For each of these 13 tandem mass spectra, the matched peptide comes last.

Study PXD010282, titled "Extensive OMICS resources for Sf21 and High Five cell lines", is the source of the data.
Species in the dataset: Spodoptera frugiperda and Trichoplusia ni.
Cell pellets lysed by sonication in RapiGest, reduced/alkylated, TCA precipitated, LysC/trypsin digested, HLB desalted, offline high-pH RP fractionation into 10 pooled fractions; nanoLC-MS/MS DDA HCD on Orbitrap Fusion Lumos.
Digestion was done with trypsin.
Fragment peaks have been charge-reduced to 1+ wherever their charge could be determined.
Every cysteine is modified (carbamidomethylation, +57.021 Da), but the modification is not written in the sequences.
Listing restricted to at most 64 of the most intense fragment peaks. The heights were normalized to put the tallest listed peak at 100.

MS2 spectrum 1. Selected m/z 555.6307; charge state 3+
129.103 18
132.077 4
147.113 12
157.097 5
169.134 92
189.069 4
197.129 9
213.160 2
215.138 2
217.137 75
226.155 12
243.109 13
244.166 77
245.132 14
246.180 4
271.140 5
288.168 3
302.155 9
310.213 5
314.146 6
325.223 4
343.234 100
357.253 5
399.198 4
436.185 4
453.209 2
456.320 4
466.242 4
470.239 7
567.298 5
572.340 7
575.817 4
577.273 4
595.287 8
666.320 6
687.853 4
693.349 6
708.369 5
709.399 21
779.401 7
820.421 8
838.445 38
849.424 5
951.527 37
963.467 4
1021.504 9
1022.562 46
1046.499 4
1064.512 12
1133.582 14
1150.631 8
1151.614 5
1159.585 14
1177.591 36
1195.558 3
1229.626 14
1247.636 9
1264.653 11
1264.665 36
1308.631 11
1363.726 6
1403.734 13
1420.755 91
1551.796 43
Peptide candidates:
#1 LMGVNQAIEHNTLPK, probability 0.99
Precursor error: -0.8 ppm; Source protein: Protein argonaute-2-like (LOC113497680, A0A7E5VYF7); Organism: Trichoplusia ni; Order taken from the database: N11-T12
Fragment annotation:
- y1-H2O, 129.103
- y1, 147.113
- GV internal, 157.097
- MG internal, 189.069
- TL-H2O internal, 197.129
- TL internal, 215.138
- a2, 217.137
- y2-H2O, 226.155
- NQ internal, 243.109
- y2, 244.166
- b2, 245.132
- GVN internal, 271.140
- b3, 302.155
- NQA internal, 314.146
- y3, 357.253
- GVNQ internal, 399.198
- HNTL internal, 466.242
- y10-NH3 2+, 567.298
- y5, 572.340
- y10 2+, 575.817
- b11-H2O 2+, 595.287
- y6, 709.399
- y7, 838.445
- y8, 951.527
- y9, 1022.562
- y10, 1150.631
- y11-NH3, 1247.636
- y11, 1264.665
- b12, 1308.631
- y12, 1363.726
- y13, 1420.755
- y14, 1551.796

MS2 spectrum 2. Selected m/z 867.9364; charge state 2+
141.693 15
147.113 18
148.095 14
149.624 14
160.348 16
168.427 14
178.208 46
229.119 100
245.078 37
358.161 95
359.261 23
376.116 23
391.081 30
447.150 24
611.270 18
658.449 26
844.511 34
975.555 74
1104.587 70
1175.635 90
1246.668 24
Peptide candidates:
#1 LDEMAAEMADSIVVLK, probability 0.99
Precursor error: +0.2 ppm; Order taken from the database: L1-D2, A9-D10, S11-V13, V14-L15
Fragment annotation:
- y1, 147.113
- b2, 229.119
- DE internal, 245.078
- b3, 358.161
- y3, 359.261
- DEM internal, 376.116
- y6, 658.449
- y8, 844.511
- y9, 975.555
- y10, 1104.587
- y11, 1175.635
- y12, 1246.668

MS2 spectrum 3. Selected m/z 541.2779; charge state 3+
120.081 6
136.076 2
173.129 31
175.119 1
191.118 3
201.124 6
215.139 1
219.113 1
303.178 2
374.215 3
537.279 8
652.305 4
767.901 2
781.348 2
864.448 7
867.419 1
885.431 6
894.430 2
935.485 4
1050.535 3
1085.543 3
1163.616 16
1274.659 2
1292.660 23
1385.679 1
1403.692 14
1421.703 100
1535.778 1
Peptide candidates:
#1 SLEELRLEDYAAGR, probability 0.99
Precursor error: +0.7 ppm; Source protein: Nuclear pore complex protein Nup98-Nup96 (LOC113508908, A0A7E5X573); Organism: Trichoplusia ni; Order taken from the database: A12-G13
Fragment annotation:
- imm. Y, 136.076
- a2, 173.129
- y1, 175.119
- b2, 201.124
- y3, 303.178
- y4, 374.215
- y5, 537.279
- y6, 652.305
- y13 2+, 767.901
- y7, 781.348
- y8, 894.430
- y9, 1050.535
- b9, 1085.543
- y10, 1163.616
- y11-H2O, 1274.659
- y11, 1292.660
- y12-H2O, 1403.692
- y12, 1421.703

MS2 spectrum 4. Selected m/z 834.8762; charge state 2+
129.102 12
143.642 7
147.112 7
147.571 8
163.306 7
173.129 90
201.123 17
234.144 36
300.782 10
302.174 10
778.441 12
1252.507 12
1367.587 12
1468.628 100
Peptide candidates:
#1 TVTDEDDDKDSTLSK, probability 0.90
Precursor error: +0.3 ppm; Order taken from the database: T1-V2, D4-D8, K9-L13
Fragment annotation:
- y1-H2O, 129.102
- y1, 147.112
- a2, 173.129
- b2, 201.123
- y2, 234.144
- b3, 302.174
- y7, 778.441
- y12, 1367.587
- y13, 1468.628

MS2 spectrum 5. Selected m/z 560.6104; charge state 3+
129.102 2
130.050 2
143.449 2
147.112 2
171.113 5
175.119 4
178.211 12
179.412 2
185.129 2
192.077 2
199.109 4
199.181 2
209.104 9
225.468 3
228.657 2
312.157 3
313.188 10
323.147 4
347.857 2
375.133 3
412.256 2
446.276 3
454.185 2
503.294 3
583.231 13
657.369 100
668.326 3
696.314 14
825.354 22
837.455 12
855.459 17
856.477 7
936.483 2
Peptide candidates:
#1 AHNMELEPTPGNTLR, probability 0.99
Precursor error: -0.2 ppm; Order taken from the database: A1-H2, P8-T9, P10-G11, N12-L14
Fragment annotation:
- PT-CO internal, 171.113
- y1, 175.119
- PT internal, 199.109
- b2, 209.104
- b3, 323.147
- NME internal, 375.133
- b4, 454.185
- y4, 503.294
- b5, 583.231
- y6, 657.369
- b6, 696.314
- b7, 825.354
- y8-H2O, 837.455
- y8, 855.459

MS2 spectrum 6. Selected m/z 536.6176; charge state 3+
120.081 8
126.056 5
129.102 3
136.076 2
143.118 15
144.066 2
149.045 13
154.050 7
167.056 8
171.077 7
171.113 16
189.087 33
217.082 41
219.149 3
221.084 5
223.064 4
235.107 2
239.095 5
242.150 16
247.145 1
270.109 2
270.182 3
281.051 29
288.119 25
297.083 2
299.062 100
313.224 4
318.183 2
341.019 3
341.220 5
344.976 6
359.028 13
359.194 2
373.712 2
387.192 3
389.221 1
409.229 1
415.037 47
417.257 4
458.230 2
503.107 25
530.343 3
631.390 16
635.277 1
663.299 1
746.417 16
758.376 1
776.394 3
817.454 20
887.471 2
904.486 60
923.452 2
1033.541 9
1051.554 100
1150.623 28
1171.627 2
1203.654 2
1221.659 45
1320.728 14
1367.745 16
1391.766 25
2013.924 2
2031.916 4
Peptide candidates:
#1 SEAVAVFSADTLNRK, probability 0.99
Precursor error: -0.3 ppm; Source protein: Staphylococcal nuclease domain-containing protein 1 (LOC113498757, A0A7E5W287); Organism: Trichoplusia ni; Order taken from the database: S1-E2, N13-K15
Fragment annotation:
- imm. F, 120.081
- y1-H2O, 129.102
- AV-CO internal, 143.118
- AV internal, 171.113
- a2, 189.087
- b2, 217.082
- VF-CO internal, 219.149
- FS internal, 235.107
- AVA internal, 242.150
- VF internal, 247.145
- b3-H2O, 270.109
- VAV internal, 270.182
- b3, 288.119
- AVF internal, 318.183
- AVAV internal, 341.220
- a4, 359.194
- y6 2+, 373.712
- b4, 387.192
- y7 2+, 409.229
- y3, 417.257
- b5, 458.230
- y4, 530.343
- y5, 631.390
- y6, 746.417
- y7, 817.454
- y8, 904.486
- y9-H2O, 1033.541
- y9, 1051.554
- y10, 1150.623
- y11-H2O, 1203.654
- y11, 1221.659
- y12, 1320.728
- y13, 1391.766

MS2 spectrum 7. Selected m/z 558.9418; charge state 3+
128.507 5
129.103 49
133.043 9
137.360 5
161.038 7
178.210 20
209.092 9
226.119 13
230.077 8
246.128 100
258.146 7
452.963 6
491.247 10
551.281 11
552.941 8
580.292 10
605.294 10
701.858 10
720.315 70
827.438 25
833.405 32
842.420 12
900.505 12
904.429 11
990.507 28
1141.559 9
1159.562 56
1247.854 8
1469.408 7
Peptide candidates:
#1 CINKPGTALDNSEQK, probability 0.90
Precursor error: -0.4 ppm; Order taken from the database: C1-K4, P5-T7, S12-K15
Fragment annotation:
- y1-H2O, 129.103
- a1, 133.043
- DN internal, 230.077
- y4 2+, 246.128
- y2-NH3, 258.146
- y4, 491.247
- precursor-H2O 3+, 552.941
- y11 2+, 580.292
- y5, 605.294
- y6, 720.315
- y7, 833.405
- b8, 842.420
- y8, 904.429
- y11-H2O, 1141.559
- y11, 1159.562

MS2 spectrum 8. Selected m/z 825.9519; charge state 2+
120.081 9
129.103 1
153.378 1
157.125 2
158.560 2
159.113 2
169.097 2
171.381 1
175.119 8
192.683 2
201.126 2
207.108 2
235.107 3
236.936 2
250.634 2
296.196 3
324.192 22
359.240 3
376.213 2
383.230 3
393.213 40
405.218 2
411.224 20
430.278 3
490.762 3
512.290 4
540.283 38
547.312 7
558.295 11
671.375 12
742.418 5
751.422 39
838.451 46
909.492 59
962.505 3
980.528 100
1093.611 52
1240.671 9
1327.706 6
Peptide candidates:
#1 (-17.03)-QLVSFLAASPSHALAR, probability 0.99
Precursor error: +0.2 ppm; Source protein: Enhancer of mRNA-decapping protein 4 isoform X1 (LOC113501101, A0A7E5WB31); Organism: Trichoplusia ni; Order taken from the database: Q1-V3, P10-H12, L14-A15
Fragment annotation:
- imm. F, 120.081
- y1, 175.119
- SF internal, 235.107
- a3, 296.196
- b3, 324.192
- y3, 359.240
- a4, 383.230
- b4-H2O, 393.213
- b4, 411.224
- y4, 430.278
- y10 2+, 490.762
- b5-H2O, 540.283
- y11 2+, 547.312
- b5, 558.295
- b6, 671.375
- b7, 742.418
- y7, 751.422
- y8, 838.451
- y9, 909.492
- y10-H2O, 962.505
- y10, 980.528
- y11, 1093.611
- y12, 1240.671
- y13, 1327.706

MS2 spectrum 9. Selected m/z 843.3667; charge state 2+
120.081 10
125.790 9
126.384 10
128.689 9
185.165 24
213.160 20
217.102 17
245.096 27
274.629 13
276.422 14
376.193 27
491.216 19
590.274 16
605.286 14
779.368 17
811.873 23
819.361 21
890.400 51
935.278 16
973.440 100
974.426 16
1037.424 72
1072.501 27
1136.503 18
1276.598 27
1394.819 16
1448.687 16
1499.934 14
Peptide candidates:
#1 M(+15.99)PTGFVM(+15.99)ANDVDNSR, probability 0.99
Precursor error: +0.2 ppm; Order taken from the database: M1-P2, T3-F5, N9-V11, N13-R15
Fragment annotation:
- imm. F, 120.081
- a2, 217.102
- b2, 245.096
- y3, 376.193
- y4, 491.216
- y7, 819.361
- y8, 890.400
- y9-CH4SO, 973.440
- y9, 1037.424
- y10-CH4SO, 1072.501
- y10, 1136.503
- y12-CH4SO, 1276.598

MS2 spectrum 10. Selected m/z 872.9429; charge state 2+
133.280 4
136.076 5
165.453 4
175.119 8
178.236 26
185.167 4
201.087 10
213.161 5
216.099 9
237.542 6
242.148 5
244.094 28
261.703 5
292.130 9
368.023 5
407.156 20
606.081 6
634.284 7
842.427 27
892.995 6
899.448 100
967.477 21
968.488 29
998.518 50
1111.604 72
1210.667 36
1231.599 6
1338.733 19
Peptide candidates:
#1 NEYQVLVGGPNNWVR, probability 0.99
Precursor error: +1.1 ppm; Source protein: Uncharacterized protein LOC113496986 isoform X1 (LOC113496986, A0A7E5VV43); Organism: Trichoplusia ni; Order taken from the database: N1-E2, G9-V14
Fragment annotation:
- imm. Y, 136.076
- y1, 175.119
- VL-CO internal, 185.167
- VL internal, 213.161
- a2, 216.099
- b2, 244.094
- YQ internal, 292.130
- b3, 407.156
- b5, 634.284
- y7, 842.427
- y8, 899.448
- y9, 998.518
- y10, 1111.604
- y11, 1210.667
- y12, 1338.733

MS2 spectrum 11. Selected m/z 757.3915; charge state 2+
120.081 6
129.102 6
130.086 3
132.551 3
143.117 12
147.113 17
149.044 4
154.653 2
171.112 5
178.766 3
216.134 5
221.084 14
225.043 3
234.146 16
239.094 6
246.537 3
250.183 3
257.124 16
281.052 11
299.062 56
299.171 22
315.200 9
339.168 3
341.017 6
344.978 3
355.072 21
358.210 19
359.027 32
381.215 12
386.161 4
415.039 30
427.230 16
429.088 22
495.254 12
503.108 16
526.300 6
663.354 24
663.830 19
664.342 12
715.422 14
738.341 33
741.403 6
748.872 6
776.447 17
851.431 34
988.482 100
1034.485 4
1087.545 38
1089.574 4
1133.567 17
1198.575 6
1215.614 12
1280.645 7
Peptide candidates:
#1 GLQQVHINENFSK, probability 0.99
Precursor error: -0.0 ppm; Order taken from the database: G1-L2, N8-E9
Fragment annotation:
- imm. F, 120.081
- y1-H2O, 129.102
- y1-NH3, 130.086
- a2, 143.117
- y1, 147.113
- b2, 171.112
- y2-H2O, 216.134
- y2, 234.146
- QQ internal, 257.124
- b3, 299.171
- y3, 381.215
- b4, 427.230
- y4, 495.254
- b5, 526.300
- b6, 663.354
- y11-NH3 2+, 663.830
- y6, 738.341
- precursor-NH3 2+, 748.872
- b7, 776.447
- y7, 851.431
- y8, 988.482
- y9, 1087.545
- b10, 1133.567
- y10-NH3, 1198.575
- y10, 1215.614
- b11, 1280.645

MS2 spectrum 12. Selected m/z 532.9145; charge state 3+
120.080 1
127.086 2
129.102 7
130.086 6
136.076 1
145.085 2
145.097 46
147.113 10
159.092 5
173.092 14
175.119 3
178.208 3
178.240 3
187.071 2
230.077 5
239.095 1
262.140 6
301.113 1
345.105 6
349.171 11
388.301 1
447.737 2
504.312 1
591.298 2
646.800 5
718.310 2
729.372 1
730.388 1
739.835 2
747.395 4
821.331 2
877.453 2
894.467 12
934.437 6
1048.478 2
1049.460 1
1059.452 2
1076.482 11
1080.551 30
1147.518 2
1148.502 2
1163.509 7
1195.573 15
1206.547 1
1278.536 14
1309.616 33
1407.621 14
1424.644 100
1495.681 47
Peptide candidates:
#1 TADNDWFRLESDK, probability 0.99
Precursor error: +0.0 ppm; Source protein: Ubiquitin-fold modifier-conjugating enzyme 1 (LOC113502417, A0A7E5WGF0); Organism: Trichoplusia ni; Order taken from the database: L9-E10
Fragment annotation:
- imm. F, 120.080
- y1-H2O, 129.102
- y1-NH3, 130.086
- a2, 145.097
- y1, 147.113
- imm. W, 159.092
- b2, 173.092
- AD internal, 187.071
- DN internal, 230.077
- y2, 262.140
- ADN internal, 301.113
- DND internal, 345.105
- y3, 349.171
- y7 2+, 447.737
- y5, 591.298
- y10-NH3 2+, 646.800
- y12-NH3 2+, 739.835
- y6, 747.395
- y7, 894.467
- y8, 1080.551
- y9, 1195.573
- y10, 1309.616
- y11-NH3, 1407.621
- y11, 1424.644
- y12, 1495.681

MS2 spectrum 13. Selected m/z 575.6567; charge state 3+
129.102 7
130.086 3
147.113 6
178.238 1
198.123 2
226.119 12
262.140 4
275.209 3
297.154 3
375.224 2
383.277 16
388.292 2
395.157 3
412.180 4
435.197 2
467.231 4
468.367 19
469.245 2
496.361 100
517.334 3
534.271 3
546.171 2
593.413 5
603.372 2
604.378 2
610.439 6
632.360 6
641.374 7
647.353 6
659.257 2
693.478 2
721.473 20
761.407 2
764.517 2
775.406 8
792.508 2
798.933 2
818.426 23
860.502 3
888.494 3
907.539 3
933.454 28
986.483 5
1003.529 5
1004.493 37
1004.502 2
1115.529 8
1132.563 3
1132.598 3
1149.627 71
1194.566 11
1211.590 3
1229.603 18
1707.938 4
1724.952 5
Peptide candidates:
#1 RLLIPQADGEDELKK, probability 0.99
Precursor error: +0.8 ppm; Source protein: Protein held out wings isoform X1 (LOC113496871, A0A7E5VUM9); Organism: Trichoplusia ni; Order taken from the database: R1-L3
Fragment annotation:
- y1-H2O, 129.102
- y1-NH3, 130.086
- y1, 147.113
- PQ-CO internal, 198.123
- PQ internal, 226.119
- y2, 275.209
- PQA internal, 297.154
- b3, 383.277
- y3, 388.292
- PQAD internal, 412.180
- y8 2+, 467.231
- a4, 468.367
- b4, 496.361
- y4, 517.334
- b5, 593.413
- y5, 632.360
- a6, 693.478
- b6, 721.473
- y6, 761.407
- a7, 764.517
- b7, 792.508
- y7, 818.426
- b8, 907.539
- y8, 933.454
- y9-H2O, 986.483
- y9, 1004.493
- y10-NH3, 1115.529
- y10, 1132.563
- y11-H2O, 1211.590
- y11, 1229.603
- precursor, 1724.952